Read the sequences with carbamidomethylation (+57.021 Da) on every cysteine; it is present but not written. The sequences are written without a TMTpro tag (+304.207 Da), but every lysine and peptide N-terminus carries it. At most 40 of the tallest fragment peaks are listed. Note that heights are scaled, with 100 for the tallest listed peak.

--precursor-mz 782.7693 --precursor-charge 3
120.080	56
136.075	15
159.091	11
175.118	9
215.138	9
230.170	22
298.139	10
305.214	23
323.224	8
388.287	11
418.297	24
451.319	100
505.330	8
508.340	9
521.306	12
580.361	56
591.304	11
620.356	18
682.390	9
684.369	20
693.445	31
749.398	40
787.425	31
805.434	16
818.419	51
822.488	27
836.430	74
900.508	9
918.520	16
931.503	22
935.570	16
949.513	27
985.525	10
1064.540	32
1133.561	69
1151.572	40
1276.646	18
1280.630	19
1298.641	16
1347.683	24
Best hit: LSDESLDSFLIELEK, probability 99%
PTMs: only the fixed ones
Formula: C93[13C]14H174N18[15N]4O35
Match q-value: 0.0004
Source protein: Protein FAM91A1 (Fam91a1, Q3UVG3)
Protein positions: 412-426
Identified fragments:
  451.319 y1
  580.361 y2
  693.445 y3
  822.488 y4
  935.570 y5
  418.297 b1
  505.330 b2
  620.356 b3
  749.398 b4
  836.430 b5
  949.513 b6
  1064.540 b7
  1151.572 b8
  1298.641 b9
  818.419 b5-H2O
  931.503 b6-H2O
  1133.561 b8-H2O
  1280.630 b9-H2O
  120.080 imm(F)
  305.214 intact tag

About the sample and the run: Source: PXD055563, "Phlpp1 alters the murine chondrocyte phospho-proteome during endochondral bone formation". In terms of species, the sample is from Mus musculus. The proteins were cleaved with trypsin. Spectrometer: Orbitrap Fusion Lumos.